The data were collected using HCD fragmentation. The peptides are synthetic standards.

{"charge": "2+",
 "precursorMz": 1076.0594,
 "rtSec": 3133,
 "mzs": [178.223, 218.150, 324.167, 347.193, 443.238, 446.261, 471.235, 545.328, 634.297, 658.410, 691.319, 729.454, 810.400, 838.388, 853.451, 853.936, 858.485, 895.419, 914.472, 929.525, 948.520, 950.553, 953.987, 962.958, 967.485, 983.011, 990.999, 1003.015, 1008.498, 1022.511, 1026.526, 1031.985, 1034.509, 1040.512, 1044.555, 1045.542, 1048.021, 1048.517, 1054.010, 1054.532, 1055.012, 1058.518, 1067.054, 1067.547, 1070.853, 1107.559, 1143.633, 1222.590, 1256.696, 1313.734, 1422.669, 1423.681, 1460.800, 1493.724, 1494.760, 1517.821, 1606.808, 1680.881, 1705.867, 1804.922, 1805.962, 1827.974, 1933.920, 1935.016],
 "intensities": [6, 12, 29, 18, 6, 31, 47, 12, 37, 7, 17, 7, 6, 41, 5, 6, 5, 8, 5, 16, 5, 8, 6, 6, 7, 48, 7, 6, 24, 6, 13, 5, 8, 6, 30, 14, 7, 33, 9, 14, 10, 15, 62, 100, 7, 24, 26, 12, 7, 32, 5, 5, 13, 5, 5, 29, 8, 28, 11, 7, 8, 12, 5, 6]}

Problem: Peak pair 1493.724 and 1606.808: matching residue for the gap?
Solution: A gap of 113.084 fits leucine or isoleucine (L/I), residue mass 113.084.

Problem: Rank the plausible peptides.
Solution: VSHFYGFGLVDAEALVVEAK, high

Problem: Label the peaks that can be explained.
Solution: y2 (218.150); b3 (324.167); y3 (347.193); a4 (443.238); y4 (446.261); b4 (471.235); y5 (545.328); b5 (634.297); y6 (658.410); b6 (691.319); y7 (729.454); b7 (838.388); y8 (858.485); b8 (895.419); y17^2+ (914.472); y9 (929.525); b18^2+ (967.485); y18^2+ (983.011); b19^2+ (1003.015); b9 (1008.498); y19^2+ (1026.526); y10 (1044.555); precursor-H2O^2+ (1067.054); precursor-NH3^2+ (1067.547); b10 (1107.559); y11 (1143.633); b11 (1222.590); y12 (1256.696); y13 (1313.734); b13 (1422.669); b13 M+1 (1423.681); y14 (1460.800); b14 (1493.724); y15 (1517.821); b15 (1606.808); y16 (1680.881); b16 (1705.867); b17 (1804.922); y17 (1827.974)

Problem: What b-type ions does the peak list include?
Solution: b3, b4, b5, b6, b7, b8, b9, b10, b11, b13, b14, b15, b16, b17, b18 and b19.